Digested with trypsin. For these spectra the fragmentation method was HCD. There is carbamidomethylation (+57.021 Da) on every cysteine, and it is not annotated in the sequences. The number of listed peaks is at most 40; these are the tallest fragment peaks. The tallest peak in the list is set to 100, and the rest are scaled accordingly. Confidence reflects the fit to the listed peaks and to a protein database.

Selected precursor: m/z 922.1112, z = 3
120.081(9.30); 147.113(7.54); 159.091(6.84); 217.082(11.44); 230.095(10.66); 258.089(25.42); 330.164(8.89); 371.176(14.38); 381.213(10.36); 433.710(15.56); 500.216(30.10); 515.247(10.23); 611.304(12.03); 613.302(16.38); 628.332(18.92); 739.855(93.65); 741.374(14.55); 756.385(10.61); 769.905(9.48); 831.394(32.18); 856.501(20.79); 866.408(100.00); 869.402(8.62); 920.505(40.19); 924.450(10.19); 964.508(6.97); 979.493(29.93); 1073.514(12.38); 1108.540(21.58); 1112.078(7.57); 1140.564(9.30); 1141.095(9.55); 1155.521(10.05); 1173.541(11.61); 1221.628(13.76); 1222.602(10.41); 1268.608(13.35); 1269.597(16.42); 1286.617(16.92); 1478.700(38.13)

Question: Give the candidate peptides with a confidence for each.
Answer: SEIANIQSGADSLPCLELPCDLSFK
Confidence: 99%
Next best: none close

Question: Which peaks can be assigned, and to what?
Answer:
mz,ion
866.408,y7
739.855,y12^2
1478.700,y12
831.394,y14-NH3^2
500.216,int(PCLE)
979.493,y8
258.089,int(PC)
1108.540,y9
628.332,b6
1286.617,b13
1269.597,b13-NH3
613.302,int(PCLEL)
433.710,y7^2
371.176,int(LPC)
1221.628,y10
1268.608,b13-H2O
611.304,y10^2
1173.541,b12
217.082,b2
230.095,int(PC-CO)
756.385,b7
381.213,y3
515.247,b5
1155.521,b12-H2O
120.081,F immonium
330.164,b3
147.113,y1

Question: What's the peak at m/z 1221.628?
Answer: m/z 1221.628 is assigned as y10, that is, the last 10 residues (LELPCDLSFK), charge 1+.

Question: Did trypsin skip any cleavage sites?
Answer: No.

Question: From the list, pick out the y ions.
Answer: y1, y3, y7, y8, y9, y10 and y12.